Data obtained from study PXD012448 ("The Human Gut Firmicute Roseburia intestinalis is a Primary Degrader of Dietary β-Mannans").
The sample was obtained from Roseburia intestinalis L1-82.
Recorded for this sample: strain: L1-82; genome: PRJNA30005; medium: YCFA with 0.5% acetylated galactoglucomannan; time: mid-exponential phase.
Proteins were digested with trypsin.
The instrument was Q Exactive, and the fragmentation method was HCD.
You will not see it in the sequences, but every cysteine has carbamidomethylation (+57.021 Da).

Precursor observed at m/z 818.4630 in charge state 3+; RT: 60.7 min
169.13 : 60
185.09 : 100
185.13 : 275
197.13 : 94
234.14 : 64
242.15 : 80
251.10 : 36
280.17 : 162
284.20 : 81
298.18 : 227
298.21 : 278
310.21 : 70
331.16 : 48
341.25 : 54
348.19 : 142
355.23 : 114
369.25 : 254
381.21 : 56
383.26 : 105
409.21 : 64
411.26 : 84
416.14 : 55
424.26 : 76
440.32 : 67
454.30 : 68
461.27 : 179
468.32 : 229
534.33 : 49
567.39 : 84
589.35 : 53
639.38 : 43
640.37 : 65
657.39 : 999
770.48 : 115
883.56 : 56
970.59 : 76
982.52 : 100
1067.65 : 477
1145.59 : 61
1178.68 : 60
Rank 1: AILAVVNGEDYIQPSLIPVLNSK
Confidence: 99%
Mods: none; Formula: C112H185N27O34; Calculated monoisotopic mass: 2452.3577 Da; Backbone bonds with an ion: 15 of 22; Organism: Roseburia intestinalis; Order taken from the database: A1-I2, N7-D10, I12-Q13, P18-V19, S22-K23
Ions assigned: internal PV-CO (169.13), internal PS (185.09), b2 (185.13), internal PV (197.13), y2 (234.14), internal IQ (242.15), internal PSL-H2O (280.17), internal LAV (284.20), internal PSL (298.18), b3 (298.21), internal IPV (310.21), y3-NH3 (331.16), a4 (341.25), y3 (348.19), b4 (369.25), internal LAVV (383.26), internal PSLI (411.26), internal NGED (416.14), internal PVLN (424.26), a5 (440.32), y4 (461.27), b5 (468.32), y10^2 (534.33), b6 (567.39), y11-H2O^2 (589.35), y6-H2O (639.38), y6-NH3 (640.37), y6 (657.39), y7 (770.48), y8 (883.56), y9 (970.59), b10 (982.52), y10 (1067.65), b11 (1145.59), y11-NH3 (1178.68)